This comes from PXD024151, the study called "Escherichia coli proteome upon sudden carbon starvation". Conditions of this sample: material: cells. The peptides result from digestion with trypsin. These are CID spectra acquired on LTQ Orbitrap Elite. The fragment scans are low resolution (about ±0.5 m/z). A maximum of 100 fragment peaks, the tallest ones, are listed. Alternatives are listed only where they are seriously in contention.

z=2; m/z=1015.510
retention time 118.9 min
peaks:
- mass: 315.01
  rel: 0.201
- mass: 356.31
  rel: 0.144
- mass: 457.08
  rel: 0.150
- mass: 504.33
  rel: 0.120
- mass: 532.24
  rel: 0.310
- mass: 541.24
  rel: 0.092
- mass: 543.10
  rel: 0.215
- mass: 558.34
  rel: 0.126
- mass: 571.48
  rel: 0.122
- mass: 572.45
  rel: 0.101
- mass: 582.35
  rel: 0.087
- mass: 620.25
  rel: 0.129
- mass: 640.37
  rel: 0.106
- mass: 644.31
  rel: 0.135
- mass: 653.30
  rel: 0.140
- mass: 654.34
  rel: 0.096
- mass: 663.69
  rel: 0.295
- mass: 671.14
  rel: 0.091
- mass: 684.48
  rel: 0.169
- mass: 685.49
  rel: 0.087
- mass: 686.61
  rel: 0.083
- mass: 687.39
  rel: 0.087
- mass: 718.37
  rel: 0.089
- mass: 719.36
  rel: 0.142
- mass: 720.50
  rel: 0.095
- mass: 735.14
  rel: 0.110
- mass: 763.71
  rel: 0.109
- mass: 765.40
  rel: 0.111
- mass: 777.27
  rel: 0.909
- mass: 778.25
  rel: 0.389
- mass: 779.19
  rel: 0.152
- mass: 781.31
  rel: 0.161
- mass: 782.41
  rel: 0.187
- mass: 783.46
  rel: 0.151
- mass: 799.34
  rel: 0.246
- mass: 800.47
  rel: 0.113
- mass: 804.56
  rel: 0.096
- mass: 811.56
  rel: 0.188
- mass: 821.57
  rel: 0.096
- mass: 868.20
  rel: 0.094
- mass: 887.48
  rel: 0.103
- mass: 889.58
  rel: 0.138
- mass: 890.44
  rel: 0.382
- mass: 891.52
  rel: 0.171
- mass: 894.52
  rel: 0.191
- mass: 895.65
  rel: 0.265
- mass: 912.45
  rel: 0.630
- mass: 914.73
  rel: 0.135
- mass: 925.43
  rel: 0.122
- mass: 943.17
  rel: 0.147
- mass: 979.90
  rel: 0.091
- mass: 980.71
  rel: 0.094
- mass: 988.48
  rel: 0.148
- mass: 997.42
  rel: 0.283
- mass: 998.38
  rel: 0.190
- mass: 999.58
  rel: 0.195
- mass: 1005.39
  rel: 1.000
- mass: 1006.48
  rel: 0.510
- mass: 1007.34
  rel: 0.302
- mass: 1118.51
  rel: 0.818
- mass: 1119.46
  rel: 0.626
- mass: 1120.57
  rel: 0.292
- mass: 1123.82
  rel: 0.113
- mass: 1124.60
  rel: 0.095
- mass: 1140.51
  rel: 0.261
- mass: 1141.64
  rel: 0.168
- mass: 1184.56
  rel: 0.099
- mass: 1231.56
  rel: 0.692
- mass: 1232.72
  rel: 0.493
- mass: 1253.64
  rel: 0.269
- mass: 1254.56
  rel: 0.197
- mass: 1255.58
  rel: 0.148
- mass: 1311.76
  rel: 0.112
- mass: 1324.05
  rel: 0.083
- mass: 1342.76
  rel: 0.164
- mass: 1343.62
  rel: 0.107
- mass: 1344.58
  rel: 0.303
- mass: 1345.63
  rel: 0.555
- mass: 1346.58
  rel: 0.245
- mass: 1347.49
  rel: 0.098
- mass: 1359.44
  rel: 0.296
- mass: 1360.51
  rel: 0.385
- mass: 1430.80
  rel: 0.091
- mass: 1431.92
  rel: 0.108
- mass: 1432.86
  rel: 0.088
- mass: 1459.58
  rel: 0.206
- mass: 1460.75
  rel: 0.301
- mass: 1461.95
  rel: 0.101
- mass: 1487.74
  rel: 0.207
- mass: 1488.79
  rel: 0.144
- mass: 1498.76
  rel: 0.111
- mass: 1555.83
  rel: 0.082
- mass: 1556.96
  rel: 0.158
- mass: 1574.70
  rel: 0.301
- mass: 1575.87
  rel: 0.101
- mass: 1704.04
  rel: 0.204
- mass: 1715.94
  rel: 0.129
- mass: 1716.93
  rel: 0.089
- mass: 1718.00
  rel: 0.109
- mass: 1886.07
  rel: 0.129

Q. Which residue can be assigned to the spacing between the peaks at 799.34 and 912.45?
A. Spacing 113.11 -> leucine or isoleucine (L/I), residue mass 113.08.

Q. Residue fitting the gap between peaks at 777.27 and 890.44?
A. That is a gap of 113.17, so it matches leucine or isoleucine (L/I) (residue mass 113.08).

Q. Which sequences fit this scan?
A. INVESGAQIIDINMGC(cam)PAK - very high, 99%

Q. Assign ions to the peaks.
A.
mz,ion
315.01,y3
532.24,y5
777.27,y7
890.44,y8
1005.39,y9
1118.51,y10
1231.56,y11
1430.80,y13
1487.74,y14
1574.70,y15
543.10,b5
799.34,b8
912.45,b9
1140.51,b11
1253.64,b12
1498.76,b14
1555.83,b15
457.08,y4-H2O
653.30,b7-H2O
781.31,b8-H2O
782.41,b8-NH3
778.25,y7 isotope
800.47,b8 isotope
891.52,y8 isotope
1119.46,y10 isotope
1141.64,b11 isotope
1232.72,y11 isotope
1254.56,b12 isotope
1488.79,y14 isotope
1575.87,y15 isotope

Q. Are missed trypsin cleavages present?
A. No.

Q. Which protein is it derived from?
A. tRNA-dihydrouridine synthase B (dusB, P0ABT7), residues 85 to 103.

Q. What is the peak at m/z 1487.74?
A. The peak at m/z 1487.74 belongs to y14, i.e. the last 14 residues (GAQIIDINMGCPAK), charge 1+.

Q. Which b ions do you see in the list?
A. b5, b8, b9, b11, b12, b14 and b15.